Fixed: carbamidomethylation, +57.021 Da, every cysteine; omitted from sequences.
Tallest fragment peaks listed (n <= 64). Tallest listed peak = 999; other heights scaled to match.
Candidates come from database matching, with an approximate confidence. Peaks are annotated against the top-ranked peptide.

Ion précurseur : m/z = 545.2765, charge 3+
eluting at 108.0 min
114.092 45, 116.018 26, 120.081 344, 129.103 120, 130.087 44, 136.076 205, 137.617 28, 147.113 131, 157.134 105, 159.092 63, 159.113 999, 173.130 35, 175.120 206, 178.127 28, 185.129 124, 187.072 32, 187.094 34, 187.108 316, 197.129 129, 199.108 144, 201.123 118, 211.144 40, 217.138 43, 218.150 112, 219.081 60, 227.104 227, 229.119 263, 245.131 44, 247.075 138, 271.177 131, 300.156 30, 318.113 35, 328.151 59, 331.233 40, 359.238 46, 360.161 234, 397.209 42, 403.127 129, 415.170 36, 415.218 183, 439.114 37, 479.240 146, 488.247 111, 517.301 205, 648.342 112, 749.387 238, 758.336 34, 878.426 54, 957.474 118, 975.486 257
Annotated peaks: 129.103 = y1-H2O+, 130.087 = y1-NH3+, 147.113 = y1+, 157.134 = internal LA-CO, 159.113 = a2+, 185.129 = internal LA, 187.072 = internal GE, 187.108 = b2+, 199.108 = internal PE-CO, 201.123 = y2-NH3+, 211.144 = internal LP, 217.138 = internal ML-CO, 218.150 = y2+, 219.081 = internal DM-CO, 227.104 = internal PE, 229.119 = internal ID, 245.131 = internal ML, 247.075 = internal DM, 300.156 = internal GEL, 318.113 = internal MGE, 328.151 = internal PET, 331.233 = y3+, 360.161 = internal IDM, 397.209 = b4-H2O+, 415.218 = b4+, 479.240 = y9-H2O++, 488.247 = y9++, 517.301 = y5+, 648.342 = y6+, 749.387 = y7+, 878.426 = y8+, 957.474 = y9-H2O+, 975.486 = y9+
Rank 1: SVIDMLPETMGELAK
Estimated probability: 99%
Monoisotopic mass: 1632.8103 Da
Mass error: -1.6 ppm
Share of listed intensity explained: 76%
Bonds covered: 10 of 14
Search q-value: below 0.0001
Protein match: 4-hydroxy-tetrahydrodipicolinate synthase (dapA, A1AZX2)
Protein positions: 139-153
Measured neutral mass: 1632.808 Da

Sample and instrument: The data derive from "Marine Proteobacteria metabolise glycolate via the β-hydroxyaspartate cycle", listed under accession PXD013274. The sample comes from Paracoccus denitrificans PD1222. The protease here was trypsin. Spectra from Q Exactive.